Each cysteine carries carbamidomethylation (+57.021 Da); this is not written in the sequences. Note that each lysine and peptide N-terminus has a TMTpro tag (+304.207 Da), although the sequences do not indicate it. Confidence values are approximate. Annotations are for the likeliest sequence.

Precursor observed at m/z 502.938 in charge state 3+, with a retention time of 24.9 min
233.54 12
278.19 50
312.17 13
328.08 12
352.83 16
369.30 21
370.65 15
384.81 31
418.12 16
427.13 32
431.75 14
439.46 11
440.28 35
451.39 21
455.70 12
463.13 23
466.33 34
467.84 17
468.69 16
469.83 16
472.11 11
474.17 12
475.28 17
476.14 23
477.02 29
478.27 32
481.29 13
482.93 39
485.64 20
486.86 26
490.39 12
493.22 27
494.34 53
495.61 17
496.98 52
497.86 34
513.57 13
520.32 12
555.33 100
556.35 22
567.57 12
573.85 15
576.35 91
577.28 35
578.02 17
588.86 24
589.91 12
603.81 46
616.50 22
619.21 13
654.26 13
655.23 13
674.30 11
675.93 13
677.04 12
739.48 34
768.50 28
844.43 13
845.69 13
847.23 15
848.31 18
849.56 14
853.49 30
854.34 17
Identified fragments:
y5(2+)	278.19
y2	312.17
y3	369.30
y7(2+)	384.81
b5(2+)	427.13
y4	440.28
y8(2+)	466.33
b6(2+)	477.02
p-18(3+)	496.98
y5	555.33
y5+i	556.35
b3	576.35
b3+i	577.28
b4	739.48
y7	768.50
b5	853.49
b5+i	854.34
Leading candidate: SALYNVDAGHR
Reliability: 99%
Intensity explained: 43% | Backbone bonds with an ion: 7 of 10 | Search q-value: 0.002 | Neutral mass: 1505.792 Da | Specificity: one end was not made by the enzyme | Order taken from the database: S1-L3, H10-R11

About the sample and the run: Sample origin: Mus musculus. Conditions of this sample: material: liver; mixed channels: liver from 8 mouse strains (129S1/SvImJ, A/J, C57BL/6J, CAST/EiJ, NOD/ShiLtJ, NZO/HlLtJ, PWK/PhJ, WSB/EiJ). Peptides were generated by digestion with trypsin. Tandem mass spectra were obtained on Orbitrap Eclipse by means of CID fragmentation. Fragment tolerance: 0.5 m/z.